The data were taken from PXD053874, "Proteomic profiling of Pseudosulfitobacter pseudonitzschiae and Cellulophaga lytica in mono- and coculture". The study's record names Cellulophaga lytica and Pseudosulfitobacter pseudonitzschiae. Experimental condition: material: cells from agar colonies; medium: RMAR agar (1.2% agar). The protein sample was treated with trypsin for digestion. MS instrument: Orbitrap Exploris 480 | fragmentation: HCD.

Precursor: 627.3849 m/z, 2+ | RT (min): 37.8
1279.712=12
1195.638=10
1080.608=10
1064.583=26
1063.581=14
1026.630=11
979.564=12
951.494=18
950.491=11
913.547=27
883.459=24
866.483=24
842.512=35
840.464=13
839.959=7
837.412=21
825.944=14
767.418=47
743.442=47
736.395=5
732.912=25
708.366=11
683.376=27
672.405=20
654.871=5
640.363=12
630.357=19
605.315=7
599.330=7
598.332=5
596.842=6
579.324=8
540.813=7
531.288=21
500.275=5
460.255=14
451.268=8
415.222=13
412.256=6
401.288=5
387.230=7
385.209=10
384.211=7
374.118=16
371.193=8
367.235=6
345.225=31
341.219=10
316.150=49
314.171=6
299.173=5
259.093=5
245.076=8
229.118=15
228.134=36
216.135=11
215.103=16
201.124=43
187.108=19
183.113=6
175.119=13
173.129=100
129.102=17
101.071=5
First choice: LNLAVAGVDIIR
Confidence: 99%
Alternative assignments: none
Error: +3.9 ppm
Intensity explained: 20%
Source protein: Probable alpha-L-glutamate ligase (Celly_1153, F0RFN3)
Taxon: Cellulophaga lytica
Neutral mass: 1252.755 Da
Annotation:
- 743.44: y7
- 228.13: b2
- 842.51: y8
- 913.55: y9
- 672.41: y6
- 175.12: y1
- 1026.63: y10
- 341.22: b3
- 412.26: b4
- 401.29: y3